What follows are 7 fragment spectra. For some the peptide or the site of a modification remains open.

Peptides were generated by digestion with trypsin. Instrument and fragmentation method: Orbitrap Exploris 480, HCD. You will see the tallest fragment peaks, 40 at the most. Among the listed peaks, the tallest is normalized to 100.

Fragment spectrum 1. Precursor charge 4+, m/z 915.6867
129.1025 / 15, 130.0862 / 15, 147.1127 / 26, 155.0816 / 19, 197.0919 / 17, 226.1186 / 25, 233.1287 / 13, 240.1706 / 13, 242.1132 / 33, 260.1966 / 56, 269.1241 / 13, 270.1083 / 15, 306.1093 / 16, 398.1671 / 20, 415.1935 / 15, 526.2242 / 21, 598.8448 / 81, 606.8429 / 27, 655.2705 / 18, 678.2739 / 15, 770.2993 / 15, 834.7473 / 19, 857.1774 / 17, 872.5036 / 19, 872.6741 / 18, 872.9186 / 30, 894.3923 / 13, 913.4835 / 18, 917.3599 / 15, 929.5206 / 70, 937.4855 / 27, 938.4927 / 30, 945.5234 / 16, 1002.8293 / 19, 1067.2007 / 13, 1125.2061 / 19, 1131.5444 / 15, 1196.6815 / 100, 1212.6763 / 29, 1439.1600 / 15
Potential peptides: {"[Carbamidomethyl]-DPQQEDFLQGRM[Oxidation]PGNPYSSNEPGIGPLMRDIK": 0.35, "[Carbamidomethyl]-DPQQEDFLQGRMP[Oxidation]GNPYSSNEPGIGPLMRDIK": 0.05}
Ion assignments (top candidate): 129.1025 -> y1-H2O, 130.0862 -> y1-NH3, 147.1127 -> y1, 155.0816 -> internal-PG, 226.1186 -> internal-PQ, 242.1132 -> a2, 260.1966 -> y2, 269.1241 -> internal-PGN, 270.1083 -> b2, 398.1671 -> b3, 526.2242 -> b4, 598.8448 -> y11++, 655.2705 -> b5, 678.2739 -> internal-PYSSNE, 770.2993 -> b6, 834.7473 -> y23+++, 872.5036 -> y7, 872.6741 -> y31++++, 872.9186 -> y31++++ isotope, 917.3599 -> b7, 929.5206 -> y8, 937.4855 -> y17++, 1196.6815 -> y11

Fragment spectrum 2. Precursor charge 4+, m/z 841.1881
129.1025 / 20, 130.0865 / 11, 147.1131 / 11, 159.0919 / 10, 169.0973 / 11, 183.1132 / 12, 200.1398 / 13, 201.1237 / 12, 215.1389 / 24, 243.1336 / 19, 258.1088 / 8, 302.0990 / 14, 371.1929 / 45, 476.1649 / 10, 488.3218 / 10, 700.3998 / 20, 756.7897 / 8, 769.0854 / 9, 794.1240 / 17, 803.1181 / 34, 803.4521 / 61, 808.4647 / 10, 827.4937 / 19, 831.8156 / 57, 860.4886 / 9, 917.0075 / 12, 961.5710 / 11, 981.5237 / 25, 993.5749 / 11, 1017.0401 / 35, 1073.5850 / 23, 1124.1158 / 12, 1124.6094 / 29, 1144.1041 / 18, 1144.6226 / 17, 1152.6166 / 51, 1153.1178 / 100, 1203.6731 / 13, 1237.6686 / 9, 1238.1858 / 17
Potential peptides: {"LEQVSSDEGIGTLAENLLEALREH[Carbamidomethyl]PDVNKK": 0.25, "LEQVSSDEGIGTLAENLLE[Carbamidomethyl]ALREHPDVNKK": 0.05, "LEQVSSDEGIGTLAENLLEALRE[Carbamidomethyl]HPDVNKK": 0.05}
Ion assignments (top candidate): 129.1025 -> y1-H2O, 130.0865 -> y1-NH3, 147.1131 -> y1, 215.1389 -> a2, 243.1336 -> b2, 258.1088 -> internal-EQ, 302.0990 -> internal-DEG, 371.1929 -> b3, 488.3218 -> y4, 700.3998 -> y6, 803.4521 -> y13++, 917.0075 -> y15++, 981.5237 -> y16++, 1017.0401 -> y17++, 1073.5850 -> y18++, 1124.1158 -> y19++, 1124.6094 -> y19++ isotope, 1144.1041 -> y20-NH3++, 1152.6166 -> y20++, 1153.1178 -> y20++ isotope, 1237.6686 -> y22++

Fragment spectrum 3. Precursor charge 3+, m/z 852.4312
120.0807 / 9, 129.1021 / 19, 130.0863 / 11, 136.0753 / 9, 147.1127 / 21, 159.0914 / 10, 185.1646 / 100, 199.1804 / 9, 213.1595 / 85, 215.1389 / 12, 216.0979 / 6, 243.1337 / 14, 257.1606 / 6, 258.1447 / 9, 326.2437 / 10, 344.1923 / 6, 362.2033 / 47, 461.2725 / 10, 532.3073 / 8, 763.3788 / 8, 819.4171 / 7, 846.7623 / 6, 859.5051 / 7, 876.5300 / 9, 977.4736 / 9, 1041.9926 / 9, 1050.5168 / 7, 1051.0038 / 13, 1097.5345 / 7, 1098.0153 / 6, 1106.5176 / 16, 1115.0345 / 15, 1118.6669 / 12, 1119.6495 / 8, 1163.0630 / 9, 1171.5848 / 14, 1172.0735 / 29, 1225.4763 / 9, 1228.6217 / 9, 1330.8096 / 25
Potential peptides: {"VLIEFSLLRLENPDEAC[Carbamidomethyl]AVSQK, carrying an aluminium ion in place of three protons (+23.958 Da) at an undetermined site": 0.40}
Ion assignments: 120.0807 -> immonium F, 129.1021 -> y1-H2O, 130.0863 -> y1-NH3, 147.1127 -> y1, 185.1646 -> a2, 213.1595 -> b2, 215.1389 -> internal-IE-CO, 216.0979 -> internal-SQ, 243.1337 -> internal-IE, 257.1606 -> y2-H2O, 258.1447 -> y2-NH3, 326.2437 -> b3, 344.1923 -> y3-H2O, 362.2033 -> y3, 461.2725 -> y4, 532.3073 -> y5, 763.3788 -> y7, 846.7623 -> precursor-NH3+++, 977.4736 -> y17++, 1041.9926 -> y18-H2O++, 1051.0038 -> y18++, 1097.5345 -> b19++, 1106.5176 -> y19-H2O++, 1163.0630 -> y20-H2O++, 1172.0735 -> y20++, 1228.6217 -> y21++

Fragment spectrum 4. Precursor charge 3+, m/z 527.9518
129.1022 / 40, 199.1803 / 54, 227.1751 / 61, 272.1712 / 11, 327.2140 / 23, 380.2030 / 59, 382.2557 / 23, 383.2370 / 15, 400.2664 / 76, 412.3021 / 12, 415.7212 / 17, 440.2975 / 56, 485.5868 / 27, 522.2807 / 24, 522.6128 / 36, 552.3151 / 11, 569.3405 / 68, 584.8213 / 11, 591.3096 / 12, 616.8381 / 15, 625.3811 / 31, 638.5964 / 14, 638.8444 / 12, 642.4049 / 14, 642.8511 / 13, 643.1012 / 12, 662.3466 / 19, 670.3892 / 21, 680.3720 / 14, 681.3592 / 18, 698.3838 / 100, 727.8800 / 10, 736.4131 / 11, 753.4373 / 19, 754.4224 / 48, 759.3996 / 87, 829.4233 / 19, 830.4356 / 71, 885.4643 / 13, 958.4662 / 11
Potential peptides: {"RVALEEME[Dehydrated]NKPRK": 0.90}
Intensity explained: 52%
Residues whose order the peaks leave open: R1-A3, N9-K10, P11-K13
Ion assignments: 129.1022 -> y1-H2O, 327.2140 -> b3, 382.2557 -> y3-H2O, 383.2370 -> y3-NH3, 400.2664 -> y3, 412.3021 -> a4, 440.2975 -> b4, 522.2807 -> precursor-NH3+++, 522.6128 -> precursor-NH3+++ isotope, 552.3151 -> b5-NH3, 569.3405 -> b5, 625.3811 -> y5-NH3, 642.4049 -> y5, 670.3892 -> a6, 680.3720 -> b6-H2O, 681.3592 -> b6-NH3, 698.3838 -> b6, 736.4131 -> y6-NH3, 753.4373 -> y6, 829.4233 -> b7

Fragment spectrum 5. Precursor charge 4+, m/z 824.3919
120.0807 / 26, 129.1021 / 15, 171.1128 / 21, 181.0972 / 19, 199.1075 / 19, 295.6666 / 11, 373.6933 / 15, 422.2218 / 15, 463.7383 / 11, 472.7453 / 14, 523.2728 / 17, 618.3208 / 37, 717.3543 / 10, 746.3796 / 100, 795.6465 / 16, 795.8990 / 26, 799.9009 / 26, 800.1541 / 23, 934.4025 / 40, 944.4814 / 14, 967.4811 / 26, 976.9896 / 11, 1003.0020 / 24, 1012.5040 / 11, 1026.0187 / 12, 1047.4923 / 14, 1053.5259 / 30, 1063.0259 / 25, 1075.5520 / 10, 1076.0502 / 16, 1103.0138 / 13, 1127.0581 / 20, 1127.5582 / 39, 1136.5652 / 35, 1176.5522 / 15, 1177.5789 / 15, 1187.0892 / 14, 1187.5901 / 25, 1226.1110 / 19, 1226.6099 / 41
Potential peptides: {"SSRTSVQPTFTAS[Phospho]QYRALSVLGC[Carbamidomethyl]GHTSSTK": 0.45, "SSRTSVQPTFTASQYRALS[Phospho]VLGC[Carbamidomethyl]GHTSSTK": 0.40}
Ion assignments (top candidate): 120.0807 -> immonium F, 129.1021 -> y1-H2O, 171.1128 -> internal-LG, 181.0972 -> internal-PT-H2O, 199.1075 -> internal-PT, 373.6933 -> b7++, 422.2218 -> y4, 463.7383 -> b9-H2O++, 472.7453 -> b9++, 523.2728 -> y5, 618.3208 -> b6, 717.3543 -> y7, 746.3796 -> b7, 799.9009 -> precursor-H3PO4++++, 800.1541 -> precursor-H3PO4++++ isotope, 934.4025 -> y9, 944.4814 -> b9, 967.4811 -> y18-H3PO4++, 1003.0020 -> y19-H3PO4++, 1026.0187 -> b19-H3PO4++, 1047.4923 -> y10, 1053.5259 -> y20-H3PO4++, 1075.5520 -> b20-H3PO4++, 1076.0502 -> b20-H3PO4++ isotope, 1127.0581 -> y21-H3PO4++, 1127.5582 -> y21-H3PO4++ isotope, 1177.5789 -> y22-H3PO4++, 1226.1110 -> y23-H3PO4++, 1226.6099 -> y23-H3PO4++ isotope

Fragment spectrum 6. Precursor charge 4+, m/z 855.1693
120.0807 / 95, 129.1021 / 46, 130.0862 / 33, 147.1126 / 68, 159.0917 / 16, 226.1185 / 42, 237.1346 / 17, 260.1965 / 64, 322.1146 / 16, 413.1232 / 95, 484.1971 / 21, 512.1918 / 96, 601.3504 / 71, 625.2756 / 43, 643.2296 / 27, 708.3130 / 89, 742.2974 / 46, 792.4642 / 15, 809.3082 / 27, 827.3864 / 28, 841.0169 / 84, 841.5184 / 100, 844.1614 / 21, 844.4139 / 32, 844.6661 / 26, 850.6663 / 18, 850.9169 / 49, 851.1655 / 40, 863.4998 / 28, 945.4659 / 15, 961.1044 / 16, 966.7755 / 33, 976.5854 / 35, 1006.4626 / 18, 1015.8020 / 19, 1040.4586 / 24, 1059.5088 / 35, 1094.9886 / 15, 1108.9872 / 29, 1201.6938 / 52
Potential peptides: {"DC[Carbamidomethyl]HVLTFSSSGSVSDHLVLHPQLATGNFIIK and a calcium ion in place of two protons (+37.947 Da), position not fixed by the fragments": 0.40}
Ion assignments: 120.0807 -> immonium F, 129.1021 -> y1-H2O, 130.0862 -> y1-NH3, 147.1126 -> y1, 226.1185 -> internal-PQ, 237.1346 -> internal-HV, 260.1965 -> y2, 413.1232 -> b3, 484.1971 -> a4, 512.1918 -> b4, 601.3504 -> y11++, 625.2756 -> b5, 708.3130 -> b6-H2O, 792.4642 -> y7, 809.3082 -> b15++, 850.6663 -> precursor-H2O++++, 850.9169 -> precursor-NH3++++, 851.1655 -> precursor-NH3++++ isotope, 863.4998 -> y8, 966.7755 -> b27+++, 976.5854 -> y9, 1015.8020 -> b28+++, 1040.4586 -> b19++, 1108.9872 -> b20++, 1201.6938 -> y11

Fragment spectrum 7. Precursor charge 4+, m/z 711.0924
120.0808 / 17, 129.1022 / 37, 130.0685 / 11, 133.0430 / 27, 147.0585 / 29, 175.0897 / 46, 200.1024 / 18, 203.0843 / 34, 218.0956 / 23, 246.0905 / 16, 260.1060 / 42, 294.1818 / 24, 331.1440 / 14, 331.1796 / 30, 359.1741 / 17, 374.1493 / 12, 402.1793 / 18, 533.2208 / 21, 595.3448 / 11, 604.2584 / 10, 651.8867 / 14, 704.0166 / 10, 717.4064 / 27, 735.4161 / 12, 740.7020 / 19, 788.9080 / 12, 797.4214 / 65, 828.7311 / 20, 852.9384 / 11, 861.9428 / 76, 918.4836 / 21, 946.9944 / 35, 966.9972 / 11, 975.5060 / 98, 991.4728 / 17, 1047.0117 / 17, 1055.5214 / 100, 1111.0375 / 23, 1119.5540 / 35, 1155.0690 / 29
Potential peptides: {"[Carbamyl]-MAGVMAQC[Carbamidomethyl]GGLEC[Carbamidomethyl]MLNRLAGIRDFK": 0.60}
Ion assignments: 120.0808 -> immonium F, 129.1022 -> y1-H2O, 133.0430 -> immonium C(cam), 147.0585 -> a1, 175.0897 -> internal-MA-CO, 200.1024 -> internal-AQ, 203.0843 -> internal-MA, 218.0956 -> a2, 246.0905 -> b2, 294.1818 -> y2, 331.1440 -> internal-MAQ, 359.1741 -> internal-MLN, 402.1793 -> b4, 533.2208 -> b5, 595.3448 -> y10++, 604.2584 -> b6, 651.8867 -> y11++, 704.0166 -> y18+++, 717.4064 -> y12++, 735.4161 -> y6, 788.9080 -> y13-NH3++, 797.4214 -> y13++, 852.9384 -> y14-H2O++, 861.9428 -> y14++, 918.4836 -> y15++, 946.9944 -> y16++, 966.9972 -> y17-NH3++, 975.5060 -> y17++, 1047.0117 -> y18-NH3++, 1055.5214 -> y18++, 1111.0375 -> y19-NH3++, 1119.5540 -> y19++, 1155.0690 -> y20++